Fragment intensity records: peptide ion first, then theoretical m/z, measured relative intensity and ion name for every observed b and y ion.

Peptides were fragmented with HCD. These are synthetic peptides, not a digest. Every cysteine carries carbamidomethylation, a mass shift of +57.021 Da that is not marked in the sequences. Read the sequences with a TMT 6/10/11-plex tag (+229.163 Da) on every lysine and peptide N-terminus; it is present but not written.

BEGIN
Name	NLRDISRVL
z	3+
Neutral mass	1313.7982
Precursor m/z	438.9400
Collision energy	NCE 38
• 132.102 : 265 <y1>
• 231.170 : 184 <y2>
• 307.203 : 265 <b3++>
• 344.213 : 837 <b1>
• 364.716 : 735 <b4++>
• 421.258 : 143 <b5++>
• 429.761 : 184 <y7++>
• 457.297 : 449 <b2>
• 464.774 : 347 <b6++>
• 474.303 : 1000 <y4>
• 587.388 : 531 <y5>
• 702.414 : 592 <y6>
• 841.509 : 163 <b5>
END

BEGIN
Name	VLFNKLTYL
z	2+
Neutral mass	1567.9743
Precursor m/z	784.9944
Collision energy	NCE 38
• 295.165 : 80 <y2>
• 329.239 : 1000 <b1>
• 442.323 : 510 <b2>
• 530.850 : 720 <b5++>
• 587.392 : 750 <b6++>
• 589.391 : 260 <b3>
• 637.915 : 870 <b7++>
• 703.434 : 170 <b4>
• 719.447 : 310 <b8++>
• 866.555 : 110 <y5>
• 980.598 : 200 <y6>
• 1060.692 : 30 <b5>
• 1127.666 : 240 <y7>
• 1240.750 : 370 <y8>
END

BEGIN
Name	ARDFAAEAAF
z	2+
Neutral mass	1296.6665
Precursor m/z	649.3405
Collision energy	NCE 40
• 166.086 : 360 <y1>
• 237.123 : 150 <y2>
• 301.207 : 20 <b1>
• 395.724 : 100 <b5++>
• 431.243 : 230 <b6++>
• 457.308 : 30 <b2>
• 495.764 : 1000 <b7++>
• 531.282 : 410 <b8++>
• 566.801 : 90 <b9++>
• 572.335 : 60 <b3>
• 719.404 : 20 <b4>
• 790.441 : 50 <b5>
• 861.478 : 80 <b6>
• 990.521 : 220 <b7>
• 997.474 : 10 <y9>
• 1061.558 : 50 <b8>
• 1132.595 : 20 <b9>
END

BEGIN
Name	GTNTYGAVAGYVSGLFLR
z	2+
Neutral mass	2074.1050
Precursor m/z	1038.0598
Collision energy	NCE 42
• 175.119 : 1000 <y1>
• 287.192 : 440 <b1>
• 288.203 : 160 <y2>
• 388.239 : 330 <b2>
• 435.271 : 160 <y3>
• 502.282 : 650 <b3>
• 548.355 : 50 <y4>
• 603.330 : 460 <b4>
• 605.377 : 180 <y5>
• 692.409 : 170 <y6>
• 766.393 : 290 <b5>
• 791.477 : 120 <y7>
• 823.415 : 490 <b6>
• 894.452 : 810 <b7>
• 993.520 : 300 <b8>
• 1011.562 : 160 <y9>
• 1064.557 : 160 <b9>
• 1082.599 : 220 <y10>
• 1121.579 : 260 <b10>
• 1181.668 : 160 <y11>
• 1252.705 : 60 <y12>
• 1284.642 : 80 <b11>
• 1309.726 : 240 <y13>
• 1472.790 : 120 <y14>
END

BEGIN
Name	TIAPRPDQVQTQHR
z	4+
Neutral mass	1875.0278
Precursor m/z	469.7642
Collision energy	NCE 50
• 156.593 : 40 <y2++>
• 175.119 : 640 <y1>
• 312.178 : 190 <y2>
• 331.218 : 480 <b1>
• 384.750 : 190 <b5++>
• 422.222 : 20 <y10+++>
• 433.276 : 30 <b6++>
• 440.236 : 100 <y3>
• 444.302 : 470 <b2>
• 490.790 : 1000 <b7++>
• 506.252 : 10 <y8++>
• 515.339 : 490 <b3>
• 541.284 : 150 <y4>
• 554.819 : 80 <b8++>
• 612.392 : 20 <b4>
• 669.343 : 60 <y5>
• 980.573 : 10 <b7>
END

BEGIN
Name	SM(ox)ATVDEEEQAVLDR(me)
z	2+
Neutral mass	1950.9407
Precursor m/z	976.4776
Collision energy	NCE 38
• 189.135 : 1000 <y1>
• 304.162 : 80 <y2>
• 317.202 : 310 <b1>
• 417.246 : 80 <y3>
• 464.238 : 60 <b2>
• 516.314 : 50 <y4>
• 535.275 : 50 <b3>
• 587.351 : 50 <y5>
• 636.322 : 90 <b4>
• 715.410 : 150 <y6>
• 735.391 : 120 <b5>
• 844.452 : 140 <y7>
• 850.418 : 120 <b6>
• 973.495 : 120 <y8>
• 979.460 : 70 <b7>
• 1102.537 : 330 <y9>
• 1108.503 : 70 <b8>
• 1217.564 : 180 <y10>
• 1237.546 : 60 <b9>
• 1316.633 : 190 <y11>
• 1417.681 : 110 <y12>
• 1436.641 : 20 <b11>
• 1488.718 : 120 <y13>
END

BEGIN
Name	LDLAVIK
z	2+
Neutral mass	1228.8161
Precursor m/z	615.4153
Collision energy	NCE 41
• 343.254 : 240 <b1>
• 376.276 : 580 <y1>
• 458.281 : 1000 <b2>
• 489.360 : 410 <y2>
• 571.365 : 330 <b3>
• 588.428 : 220 <y3>
• 642.402 : 610 <b4>
• 659.465 : 170 <y4>
• 741.471 : 350 <b5>
• 772.549 : 150 <y5>
• 854.555 : 90 <b6>
• 887.576 : 90 <y6>
END

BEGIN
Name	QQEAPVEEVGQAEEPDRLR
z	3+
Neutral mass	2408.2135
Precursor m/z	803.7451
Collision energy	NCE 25
• 175.119 : 290 <y1>
• 222.656 : 1000 <y3++>
• 288.203 : 80 <y2>
• 328.696 : 700 <y5++>
• 358.229 : 150 <b1>
• 393.217 : 470 <y6++>
• 444.304 : 300 <y3>
• 585.797 : 90 <y10++>
• 615.330 : 230 <b3>
• 635.331 : 580 <y11++>
• 686.367 : 420 <b4>
• 699.852 : 230 <y12++>
• 862.434 : 200 <y15++>
• 882.488 : 170 <b6>
• 897.953 : 390 <y16++>
• 962.474 : 110 <y17++>
• 1011.531 : 170 <b7>
• 1026.503 : 260 <y18++>
• 1061.516 : 170 <b17++>
• 1118.058 : 300 <b18++>
• 1140.573 : 400 <b8>
• 1170.586 : 110 <y10>
• 1239.642 : 140 <b9>
• 1296.663 : 90 <b10>
• 1424.722 : 50 <b11>
• 1624.802 : 130 <b13>
• 1753.844 : 170 <b14>
• 1965.924 : 150 <b16>
END

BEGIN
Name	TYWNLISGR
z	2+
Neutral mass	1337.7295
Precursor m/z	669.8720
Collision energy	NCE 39
• 175.119 : 510 <y1>
• 232.140 : 150 <y2>
• 319.172 : 240 <y3>
• 331.218 : 560 <b1>
• 432.257 : 170 <y4>
• 494.281 : 490 <b2>
• 545.341 : 150 <y5>
• 659.383 : 240 <y6>
• 680.361 : 320 <b3>
• 794.403 : 1000 <b4>
• 845.463 : 330 <y7>
• 907.488 : 670 <b5>
• 1008.526 : 390 <y8>
• 1020.572 : 180 <b6>
• 1107.604 : 40 <b7>
END

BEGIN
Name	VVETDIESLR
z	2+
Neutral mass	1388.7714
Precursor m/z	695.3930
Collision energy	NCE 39
• 175.119 : 950 <y1>
• 288.203 : 110 <y2>
• 329.239 : 860 <b1>
• 375.235 : 600 <y3>
• 428.307 : 340 <b2>
• 504.278 : 70 <y4>
• 557.350 : 290 <b3>
• 617.362 : 1000 <y5>
• 658.397 : 80 <b4>
• 732.389 : 50 <y6>
• 773.424 : 950 <b5>
• 833.436 : 170 <y7>
• 886.508 : 160 <b6>
• 962.479 : 120 <y8>
• 1015.551 : 150 <b7>
• 1061.547 : 290 <y9>
• 1102.583 : 70 <b8>
• 1215.667 : 60 <b9>
END

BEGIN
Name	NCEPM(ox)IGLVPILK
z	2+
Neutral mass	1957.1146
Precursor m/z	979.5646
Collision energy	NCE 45
• 344.213 : 770 <b1>
• 376.276 : 710 <y1>
• 489.360 : 570 <y2>
• 504.244 : 660 <b2>
• 602.444 : 80 <y3>
• 633.286 : 1000 <b3>
• 699.497 : 880 <y4>
• 730.339 : 310 <b4>
• 798.565 : 80 <y5>
• 877.375 : 80 <b5>
• 911.649 : 10 <y6>
• 968.671 : 30 <y7>
• 1047.480 : 30 <b7>
• 1160.564 : 10 <b8>
END

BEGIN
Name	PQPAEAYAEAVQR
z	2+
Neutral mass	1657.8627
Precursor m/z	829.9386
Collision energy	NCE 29
• 175.119 : 1000 <y1>
• 303.178 : 30 <y2>
• 402.246 : 30 <y3>
• 455.282 : 570 <b2>
• 473.283 : 250 <y4>
• 623.371 : 60 <b4>
• 673.363 : 40 <y6>
• 752.414 : 160 <b5>
• 823.451 : 120 <b6>
• 836.426 : 40 <y7>
• 907.463 : 110 <y8>
• 986.514 : 80 <b7>
• 1036.506 : 30 <y9>
• 1057.552 : 50 <b8>
• 1186.594 : 150 <b9>
• 1204.596 : 370 <y11>
• 1257.631 : 50 <b10>
• 1332.654 : 30 <y12>
• 1356.700 : 50 <b11>
• 1484.758 : 210 <b12>
END

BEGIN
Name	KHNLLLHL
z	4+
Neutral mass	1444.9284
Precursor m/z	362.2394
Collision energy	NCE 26
• 132.102 : 100 <y1>
• 242.167 : 110 <b2+++>
• 269.161 : 370 <y2>
• 280.181 : 450 <b3+++>
• 294.218 : 180 <b1++>
• 317.876 : 160 <b4+++>
• 355.571 : 30 <b5+++>
• 362.747 : 1000 <b2++>
• 382.245 : 210 <y3>
• 419.769 : 670 <b3++>
• 438.952 : 20 <b7+++>
• 476.311 : 240 <b4++>
• 495.329 : 160 <y4>
• 532.853 : 310 <b5++>
• 587.428 : 20 <b1>
• 589.395 : 180 <b6++>
• 608.413 : 20 <y5>
END

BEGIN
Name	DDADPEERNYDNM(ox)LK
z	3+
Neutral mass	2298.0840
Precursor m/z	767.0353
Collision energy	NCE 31
• 345.197 : 28 <b1>
• 376.276 : 56 <y1>
• 460.224 : 111 <b2>
• 489.360 : 28 <y2>
• 646.288 : 1000 <b4>
• 714.361 : 139 <y9++>
• 750.438 : 111 <y4>
• 775.334 : 278 <b11++>
• 827.409 : 639 <y11++>
• 872.383 : 111 <b6>
• 920.441 : 56 <y13++>
• 1001.426 : 28 <b7>
END